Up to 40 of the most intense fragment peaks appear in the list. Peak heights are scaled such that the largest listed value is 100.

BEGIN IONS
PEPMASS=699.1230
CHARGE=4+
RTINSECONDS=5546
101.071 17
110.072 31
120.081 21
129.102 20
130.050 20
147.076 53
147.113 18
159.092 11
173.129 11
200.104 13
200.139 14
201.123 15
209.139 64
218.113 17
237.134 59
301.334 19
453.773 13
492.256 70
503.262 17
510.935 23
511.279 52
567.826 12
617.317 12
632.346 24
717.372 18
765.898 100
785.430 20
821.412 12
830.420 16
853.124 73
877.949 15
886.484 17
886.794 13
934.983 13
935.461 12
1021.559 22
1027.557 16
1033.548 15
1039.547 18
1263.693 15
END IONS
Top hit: HVPRAVFVDLEPTVIDEIRN[Deamidated]GPYR, fairly confident, 90%
Mods: deamidation on N20 | Molecular formula: C126H197N35O37 | Precursor mass error: +0.7 ppm | Share of listed intensity explained: 71% | Cleavages seen: 9 of 23 | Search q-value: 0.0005 | Source protein: Tubulin alpha-4A chain (Tuba4a, P68368) | Position in protein: 61-84 | Organism: Mus musculus | Order taken from the database: H1-V2, P3-V8, T13-V14, I15-D16, E17-N20, G21-R24
Fragment ions:
mz,ion
110.072,H immonium
120.081,F immonium
173.129,internal TV-CO
201.123,internal TV
209.139,a2
237.134,b2
453.773,b8 2+
492.256,y4
503.262,y8 2+
510.935,y13 3+
511.279,b9 2+
567.826,b10 2+
617.317,y10 2+
632.346,b11 2+
717.372,y12 2+
765.898,y13 2+
821.412,y14-H2O 2+
830.420,y14 2+
853.124,y22 3+
877.949,y15-H2O 2+
886.484,b16-NH3 2+
935.461,y16-H2O 2+
1021.559,b9
1263.693,b11

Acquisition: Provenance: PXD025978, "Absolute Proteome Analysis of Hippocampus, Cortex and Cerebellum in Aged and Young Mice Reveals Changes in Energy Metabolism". The sample was taken from Mus musculus. Sample details: strain: C57BL/10J; extract: SDS lysate, MED FASP LysC and trypsin digest. The peptides come from proteins digested with trypsin. Instrument used: Q Exactive HF. Fragmentation used: HCD.